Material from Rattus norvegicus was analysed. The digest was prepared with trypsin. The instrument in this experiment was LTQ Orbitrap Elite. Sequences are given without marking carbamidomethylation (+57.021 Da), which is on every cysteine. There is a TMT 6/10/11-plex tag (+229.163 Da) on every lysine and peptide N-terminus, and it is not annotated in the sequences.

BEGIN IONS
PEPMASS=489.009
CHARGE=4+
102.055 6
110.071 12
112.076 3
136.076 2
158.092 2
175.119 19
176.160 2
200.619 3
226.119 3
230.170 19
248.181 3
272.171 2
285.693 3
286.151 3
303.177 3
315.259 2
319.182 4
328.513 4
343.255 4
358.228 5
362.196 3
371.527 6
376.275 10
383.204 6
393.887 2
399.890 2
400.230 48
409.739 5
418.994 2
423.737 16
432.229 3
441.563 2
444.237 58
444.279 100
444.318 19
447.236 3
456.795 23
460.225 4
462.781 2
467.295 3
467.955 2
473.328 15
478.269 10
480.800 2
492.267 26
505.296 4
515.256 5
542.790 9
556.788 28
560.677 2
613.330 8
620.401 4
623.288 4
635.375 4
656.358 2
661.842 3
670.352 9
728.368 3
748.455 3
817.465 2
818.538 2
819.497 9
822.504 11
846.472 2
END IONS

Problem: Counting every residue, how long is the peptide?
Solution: Its length is 14 residues.

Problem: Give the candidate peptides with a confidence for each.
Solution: SRFPEHELNVDPQR
Certainty: 0.99

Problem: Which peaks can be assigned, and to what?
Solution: 400.230 (y3+), 556.788 (b7++), 492.267 (b6++), 175.119 (y1+), 230.170 (whole tag), 423.737 (b5++), 110.071 (Imm-H), 670.352 (b9++), 613.330 (b8++), 102.055 (Imm-E), 371.527 (b7+++), 383.204 (y3-NH3+), 515.256 (y4+), 328.513 (b6+++), 728.368 (y6+), 447.236 (b9+++), 661.842 (b9-NH3++), 286.151 (y2-NH3+), 303.177 (y2+), 200.619 (y3++), 158.092 (y1-NH3+), 846.472 (b5+)

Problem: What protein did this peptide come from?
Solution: Hypoxia up-regulated protein 1 (Hyou1, Q63617), residues 118 to 131.

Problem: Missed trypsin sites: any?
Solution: The enzyme failed to cut after R2, giving a count of 1.

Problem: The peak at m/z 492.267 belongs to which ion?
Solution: What appears at m/z 492.267 is b6++, namely the first 6 residues (SRFPEH), charge 2+.

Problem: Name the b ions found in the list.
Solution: b5, b6, b7, b8 and b9.